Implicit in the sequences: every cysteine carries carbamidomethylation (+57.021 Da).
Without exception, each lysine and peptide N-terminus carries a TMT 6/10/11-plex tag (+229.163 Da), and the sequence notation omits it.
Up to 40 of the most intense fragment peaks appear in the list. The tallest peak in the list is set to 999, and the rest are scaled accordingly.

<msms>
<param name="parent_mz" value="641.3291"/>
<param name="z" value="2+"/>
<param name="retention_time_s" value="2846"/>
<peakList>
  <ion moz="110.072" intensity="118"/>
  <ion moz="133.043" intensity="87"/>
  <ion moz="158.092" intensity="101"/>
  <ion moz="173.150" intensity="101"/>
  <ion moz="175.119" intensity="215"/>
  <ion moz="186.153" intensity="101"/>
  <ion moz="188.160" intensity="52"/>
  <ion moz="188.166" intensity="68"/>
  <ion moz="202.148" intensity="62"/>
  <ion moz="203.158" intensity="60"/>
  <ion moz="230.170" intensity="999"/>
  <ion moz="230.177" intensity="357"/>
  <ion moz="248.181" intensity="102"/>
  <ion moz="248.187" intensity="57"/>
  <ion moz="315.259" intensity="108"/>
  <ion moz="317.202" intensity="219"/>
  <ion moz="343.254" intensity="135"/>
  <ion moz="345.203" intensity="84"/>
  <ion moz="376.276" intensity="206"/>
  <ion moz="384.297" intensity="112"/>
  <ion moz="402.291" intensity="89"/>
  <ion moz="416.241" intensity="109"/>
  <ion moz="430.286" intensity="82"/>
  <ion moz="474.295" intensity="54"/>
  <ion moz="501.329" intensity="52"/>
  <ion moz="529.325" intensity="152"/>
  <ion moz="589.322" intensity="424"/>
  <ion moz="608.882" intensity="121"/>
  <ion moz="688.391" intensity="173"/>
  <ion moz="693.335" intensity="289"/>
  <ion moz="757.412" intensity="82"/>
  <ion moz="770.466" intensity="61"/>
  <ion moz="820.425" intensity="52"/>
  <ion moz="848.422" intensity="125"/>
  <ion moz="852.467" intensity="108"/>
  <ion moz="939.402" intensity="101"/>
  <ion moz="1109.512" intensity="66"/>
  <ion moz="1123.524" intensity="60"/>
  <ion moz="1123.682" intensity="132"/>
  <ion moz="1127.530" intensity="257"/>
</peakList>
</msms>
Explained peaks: 133.043 imm. C(cam), 158.092 y1-NH3+, 175.119 y1+, 230.170 tag ion, 315.259 a1+, 343.254 b1+, 474.295 b2+, 589.322 b3+, 688.391 b4+, 693.335 y6+, 820.425 a5+, 848.422 b5+, 939.402 y8+
Candidate peptides:
- LMDVCATSR: 0.99
PTMs: only the fixed ones
Precursor mass error: +1.3 ppm
Matched intensity: 48%
Backbone bonds with an ion: 6 of 8
Protein match: Cyclin-dependent kinase 4 (CDK4, P11802)
Residues: 74-82
Species: Homo sapiens
Neutral mass: 1280.644 Da
Residues the ladder does not order: A6-S8

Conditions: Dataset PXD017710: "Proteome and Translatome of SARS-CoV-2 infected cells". Sample species: Homo sapiens. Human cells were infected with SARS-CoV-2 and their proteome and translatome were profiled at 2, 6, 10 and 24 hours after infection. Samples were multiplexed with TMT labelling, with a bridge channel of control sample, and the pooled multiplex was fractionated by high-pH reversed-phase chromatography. Sample conditions: run type: fraction series; material: cells; fraction: 5. The proteins had been digested by trypsin. The fragmentation method was HCD, and the measurements were made on Q Exactive HF.